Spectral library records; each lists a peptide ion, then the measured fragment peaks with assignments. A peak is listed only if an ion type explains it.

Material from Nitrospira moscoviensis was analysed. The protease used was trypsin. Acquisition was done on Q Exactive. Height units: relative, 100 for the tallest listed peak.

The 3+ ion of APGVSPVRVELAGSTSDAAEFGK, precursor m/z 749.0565
pk 155.082 79 int(PG)
pk 169.098 57 b2
pk 186.124 31 y2-H2O
pk 204.135 72 y2
pk 226.119 59 b3
pk 254.150 44 int(PGV)
pk 297.193 70 a4
pk 325.188 29 b4
pk 341.183 17 int(PGVS)
pk 351.203 100 y3
pk 462.239 14 y4-H2O
pk 480.246 28 y4
pk 551.287 20 y5
pk 622.322 37 y6
pk 737.352 22 y7
pk 824.387 26 y8
pk 917.472 28 y18²⁺
pk 925.429 14 y9
pk 960.989 48 y19²⁺
pk 1039.038 29 y21²⁺
pk 1069.478 38 y11
pk 1140.520 17 y12
Match confidence: near certain

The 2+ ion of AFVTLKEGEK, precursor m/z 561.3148
pk 84.045 6 imm(E-H2O)
pk 84.082 38 imm(K-NH3)
pk 86.097 100 imm(L/I)
pk 102.056 9 imm(E)
pk 120.081 73 imm(F)
pk 129.103 54 y1-H2O
pk 130.087 12 y1-NH3
pk 147.113 22 y1
pk 187.145 5 int(TL-CO)
pk 191.118 83 a2
pk 215.140 32 int(TL)
pk 219.113 68 b2
pk 242.187 8 int(LK)
pk 419.230 5 b4
pk 444.209 12 y4-H2O
pk 462.220 14 y4
pk 472.279 6 int(TLKE)
pk 590.312 20 y5
pk 703.399 15 y6
pk 804.450 35 y7
pk 903.506 16 y8
Match confidence: near certain